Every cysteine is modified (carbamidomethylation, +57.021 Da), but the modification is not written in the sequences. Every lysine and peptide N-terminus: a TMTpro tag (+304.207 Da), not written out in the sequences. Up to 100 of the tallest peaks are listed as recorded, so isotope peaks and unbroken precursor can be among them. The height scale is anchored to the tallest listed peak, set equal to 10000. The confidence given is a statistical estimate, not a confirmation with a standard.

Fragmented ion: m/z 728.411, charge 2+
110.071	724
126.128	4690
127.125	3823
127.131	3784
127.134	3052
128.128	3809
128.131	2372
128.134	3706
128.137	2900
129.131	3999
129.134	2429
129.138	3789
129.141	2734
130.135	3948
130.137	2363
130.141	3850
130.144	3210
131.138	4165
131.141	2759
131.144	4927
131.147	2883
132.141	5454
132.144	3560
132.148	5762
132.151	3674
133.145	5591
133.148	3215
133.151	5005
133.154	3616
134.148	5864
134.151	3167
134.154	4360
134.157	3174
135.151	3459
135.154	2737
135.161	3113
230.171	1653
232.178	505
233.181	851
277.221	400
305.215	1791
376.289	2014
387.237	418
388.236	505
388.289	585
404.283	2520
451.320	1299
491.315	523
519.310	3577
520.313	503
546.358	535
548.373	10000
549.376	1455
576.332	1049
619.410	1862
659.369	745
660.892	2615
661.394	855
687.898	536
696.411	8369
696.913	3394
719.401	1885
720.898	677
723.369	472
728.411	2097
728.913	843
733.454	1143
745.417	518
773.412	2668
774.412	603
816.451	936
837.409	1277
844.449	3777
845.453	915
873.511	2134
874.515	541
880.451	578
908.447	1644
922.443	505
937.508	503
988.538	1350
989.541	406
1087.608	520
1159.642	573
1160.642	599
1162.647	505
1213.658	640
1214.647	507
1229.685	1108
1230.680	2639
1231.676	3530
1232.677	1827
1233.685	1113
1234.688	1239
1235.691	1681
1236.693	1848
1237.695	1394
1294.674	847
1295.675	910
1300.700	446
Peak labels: reporter ion at 126.13, reporter ion at 127.13, reporter ion at 127.13, reporter ion at 127.13, reporter ion at 128.13, reporter ion at 128.13, reporter ion at 128.13, reporter ion at 128.14, reporter ion at 129.13, reporter ion at 129.13, reporter ion at 129.14, reporter ion at 129.14, reporter ion at 130.14, reporter ion at 130.14, reporter ion at 130.14, reporter ion at 130.14, reporter ion at 131.14, reporter ion at 131.14, reporter ion at 131.14, reporter ion at 131.15, reporter ion at 132.14, reporter ion at 132.14, reporter ion at 132.15, reporter ion at 132.15, reporter ion at 133.15, reporter ion at 133.15, reporter ion at 133.15, reporter ion at 133.15, reporter ion at 134.15, reporter ion at 134.15, reporter ion at 134.15, reporter ion at 134.16, reporter ion at 135.15, reporter ion at 135.15, reporter ion at 135.16, intact tag at 305.22, a1 at 376.29, b1 at 404.28, y1 at 451.32, a2 at 491.32, b2 at 519.31, b2 13C at 520.31, y2 at 548.37, y2 13C at 549.38, b3 at 576.33, y3 at 619.41, b4-64 at 659.37, precursor-64^2+ at 696.41, precursor-64^2+ 13C at 696.91, precursor-18^2+ at 719.40, b4 at 723.37, precursor^2+ at 728.41, precursor^2+ 13C at 728.91, y4 at 733.45, b5-64 at 773.41, b5-64 13C at 774.41, b5 at 837.41, b6-64 at 844.45, b6-64 13C at 845.45, y6-64 at 873.51, y6-64 13C at 874.52, a6 at 880.45, b6 at 908.45, y6 at 937.51, y7-64 at 988.54, y7-64 13C at 989.54
Suggested sequence: VDGM[+15.9949]NAPK - 0.99
Mods: oxidation on M4 | Formula: C50[13C]14H108N12[15N]4O19S | Share of listed intensity explained: 85% | Backbone bonds with an ion: 7 of 7 | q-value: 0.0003 | Taxon: Homo sapiens | Precursor neutral mass: 1454.807 Da | Residues whose order the peaks leave open: none

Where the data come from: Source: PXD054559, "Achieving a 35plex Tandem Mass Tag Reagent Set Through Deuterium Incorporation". The specimen is from Homo sapiens. Experimental condition: material: cells. Digestion protease: trypsin. Method used for fragmentation: HCD.